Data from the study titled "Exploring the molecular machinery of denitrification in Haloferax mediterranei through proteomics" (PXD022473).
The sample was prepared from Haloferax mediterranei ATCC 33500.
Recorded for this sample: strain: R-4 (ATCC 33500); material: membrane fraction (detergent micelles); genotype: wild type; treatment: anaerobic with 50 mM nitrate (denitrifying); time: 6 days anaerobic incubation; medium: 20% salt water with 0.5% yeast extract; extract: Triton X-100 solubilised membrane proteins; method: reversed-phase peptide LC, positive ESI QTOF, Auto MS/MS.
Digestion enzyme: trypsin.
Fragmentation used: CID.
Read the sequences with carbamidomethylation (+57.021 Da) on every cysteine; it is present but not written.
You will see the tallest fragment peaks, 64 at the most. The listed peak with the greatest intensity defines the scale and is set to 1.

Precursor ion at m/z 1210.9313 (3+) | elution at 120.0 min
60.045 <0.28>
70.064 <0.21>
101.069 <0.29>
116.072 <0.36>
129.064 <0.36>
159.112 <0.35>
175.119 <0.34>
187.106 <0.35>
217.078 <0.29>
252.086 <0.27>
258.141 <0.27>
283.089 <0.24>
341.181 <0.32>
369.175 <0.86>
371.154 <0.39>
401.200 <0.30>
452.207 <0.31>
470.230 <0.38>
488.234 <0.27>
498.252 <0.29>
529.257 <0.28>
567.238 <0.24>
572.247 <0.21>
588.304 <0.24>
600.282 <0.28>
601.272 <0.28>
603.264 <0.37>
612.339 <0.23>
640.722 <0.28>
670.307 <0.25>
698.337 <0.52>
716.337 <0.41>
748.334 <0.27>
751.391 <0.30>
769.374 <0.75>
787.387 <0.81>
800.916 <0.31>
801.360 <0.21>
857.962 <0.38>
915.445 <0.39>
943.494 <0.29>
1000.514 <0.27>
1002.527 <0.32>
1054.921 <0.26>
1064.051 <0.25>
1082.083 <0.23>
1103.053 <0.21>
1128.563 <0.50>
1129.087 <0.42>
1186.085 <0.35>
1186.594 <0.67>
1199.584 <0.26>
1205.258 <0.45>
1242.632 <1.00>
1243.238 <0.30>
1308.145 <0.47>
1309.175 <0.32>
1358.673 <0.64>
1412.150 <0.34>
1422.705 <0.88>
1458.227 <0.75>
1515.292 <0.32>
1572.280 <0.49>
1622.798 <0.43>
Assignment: EASVTDLAQTMLDEQLGDLVVVEGDKPVGMVTDR
Chance of being right: 0.90
Mods: none | Theoretical neutral mass: 3629.7804 Da | Error: -2.3 ppm | Explained intensity: 63% | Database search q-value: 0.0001 | Source protein: CBS domain-containing protein (HFX_5231, I3RA03) | Residues: 16-49 | Species: Haloferax mediterranei | Precursor neutral mass: 3629.772 Da | Stretches of unproven order: E1-V4, Q15-L16, G17-L19, V21-D25, K26-D33
Assigned peaks:
y23++: 1242.632
y26++: 1422.705
b4-H2O+: 369.175
b8+: 787.387
b8-H2O+: 769.374
y27++: 1458.227
y22++ isotope: 1186.594
y25++: 1358.673
b7-H2O+: 698.337
y21++: 1128.563
y29++: 1572.280
y24++: 1308.145
prec-NH3+++: 1205.258
y30++: 1622.798
b7+: 716.337
b9+: 915.445
b5-H2O+: 470.230
b6+: 603.264
int. SV-CO: 159.112
y22++: 1186.085
int. SV: 187.106
y1+: 175.119
int. DKP: 341.181
y9+: 1002.527
y15++: 800.916
y14++: 751.391
int. TDLA: 401.200
y18++: 943.494
immonium Q: 101.069
immonium S: 60.045
b5+: 488.234
y20++: 1064.051
immonium P: 70.064